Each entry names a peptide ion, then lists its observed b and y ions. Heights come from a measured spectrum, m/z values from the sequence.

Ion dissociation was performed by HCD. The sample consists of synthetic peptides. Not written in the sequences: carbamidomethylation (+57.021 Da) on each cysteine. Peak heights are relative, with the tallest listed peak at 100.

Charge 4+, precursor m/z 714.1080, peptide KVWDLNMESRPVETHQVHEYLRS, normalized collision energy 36
[106.050, 21] = y1
[228.171, 33] = b2
[262.151, 8] = y2
[375.235, 8] = y3
[402.704, 50] = y6++
[414.250, 12] = b3
[452.238, 8] = y7++
[516.267, 12] = y8++
[529.277, 8] = b4
[532.271, 4] = y13+++
[538.298, 50] = y4
[584.797, 17] = y9++
[608.302, 8] = b15+++
[613.315, 17] = y15+++
[630.314, 4] = b10++
[635.320, 21] = y10++
[656.329, 12] = y16+++
[667.341, 46] = y5
[738.024, 8] = y18+++
[749.376, 38] = y12++
[775.718, 25] = y19+++
[797.902, 12] = y13++
[804.400, 100] = y6
[814.061, 17] = y20+++
[843.419, 8] = b14++
[864.760, 8] = b21+++
[876.087, 33] = y21+++
[903.468, 54] = y7
[909.110, 8] = y22+++
[911.949, 12] = b15++
[919.469, 17] = y15++
[983.990, 8] = y16++
[1031.527, 25] = y8
[1049.510, 17] = y17++
[1106.532, 25] = y18++
[1163.074, 17] = y19++
[1168.586, 8] = y9
[1220.587, 29] = y20++

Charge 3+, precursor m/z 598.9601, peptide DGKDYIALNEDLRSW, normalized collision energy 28
[205.097, 18] = y1
[292.129, 16] = y2
[301.151, 6] = b3
[346.666, 4] = b6++
[382.185, 12] = b7++
[403.196, 1] = y6++
[416.178, 12] = b4
[438.727, 3] = b8++
[448.230, 29] = y3
[460.217, 11] = y7++
[495.748, 3] = b9++
[516.759, 7] = y8++
[552.278, 2] = y9++
[560.269, 8] = b10++
[561.314, 61] = y4
[579.241, 36] = b5
[674.325, 5] = b12++
[676.341, 60] = y5
[692.325, 49] = b6
[752.376, 6] = b13++
[763.362, 100] = b7
[795.892, 3] = b14++
[805.384, 43] = y6
[876.446, 20] = b8
[919.427, 66] = y7
[990.489, 4] = b9
[1032.511, 9] = y8
[1103.548, 5] = y9
[1234.559, 2] = b11

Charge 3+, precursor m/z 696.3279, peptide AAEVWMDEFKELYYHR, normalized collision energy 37
[143.081, 100] = b2
[175.119, 44] = y1
[272.124, 58] = b3
[312.178, 18] = y2
[371.193, 7] = b4
[376.198, 3] = y5++
[475.241, 33] = y3
[504.767, 10] = y7++
[557.272, 3] = b5
[578.301, 4] = y8++
[638.305, 40] = y4
[642.822, 6] = y9++
[700.336, 13] = y10++
[751.389, 43] = y5
[765.856, 24] = y11++
[858.896, 18] = y12++
[880.431, 59] = y6
[908.430, 3] = y13++
[972.951, 2] = y14++
[1008.526, 42] = y7
[1155.595, 25] = y8
[1284.637, 13] = y9
[1399.664, 21] = y10
[1530.705, 11] = y11

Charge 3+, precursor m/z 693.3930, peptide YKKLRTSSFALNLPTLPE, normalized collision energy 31
[148.060, 2] = y1
[245.113, 100] = y2
[292.166, 2] = b2
[358.197, 3] = y3
[556.298, 1] = y5
[591.835, 1] = b10++
[648.377, 3] = b11++
[705.399, 14] = b12++
[761.941, 20] = b13++
[810.467, 2] = b14++
[860.991, 7] = b15++
[917.533, 10] = b16++
[1522.874, 2] = b13

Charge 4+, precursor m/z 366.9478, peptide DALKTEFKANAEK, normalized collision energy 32
[147.113, 78] = y1
[187.071, 23] = b2
[276.155, 16] = y2
[330.687, 13] = y6++
[347.193, 22] = y3
[389.212, 4] = y10+++
[404.222, 31] = y7++
[461.235, 28] = y4
[468.743, 9] = y8++
[519.267, 51] = y9++
[532.273, 100] = y5
[583.314, 25] = y10++
[660.367, 40] = y6
[807.436, 40] = y7
[936.479, 12] = y8
[1037.526, 16] = y9

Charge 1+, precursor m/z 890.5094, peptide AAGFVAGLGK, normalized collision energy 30
[147.113, 8] = y1
[204.134, 35] = y2
[317.218, 23] = y3
[347.171, 36] = b4
[374.240, 77] = y4
[445.277, 100] = y5
[446.240, 22] = b5
[517.277, 12] = b6
[544.345, 36] = y6
[574.298, 32] = b7
[687.382, 14] = b8
[748.435, 16] = y8

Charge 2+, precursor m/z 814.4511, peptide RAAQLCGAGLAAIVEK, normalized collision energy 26
[147.113, 28] = y1
[276.155, 36] = y2
[375.224, 51] = y3
[443.222, 7] = b9++
[488.308, 13] = y4
[499.764, 33] = b10++
[535.282, 75] = b11++
[559.345, 12] = y5
[570.801, 100] = b12++
[627.343, 29] = b13++
[630.382, 5] = y6
[676.877, 15] = b14++
[700.356, 5] = b6
[757.377, 4] = b7
[828.414, 5] = b8
[998.520, 15] = b10
[1069.557, 23] = b11
[1140.594, 61] = b12
[1253.678, 55] = b13
[1352.747, 28] = b14
[1481.789, 19] = b15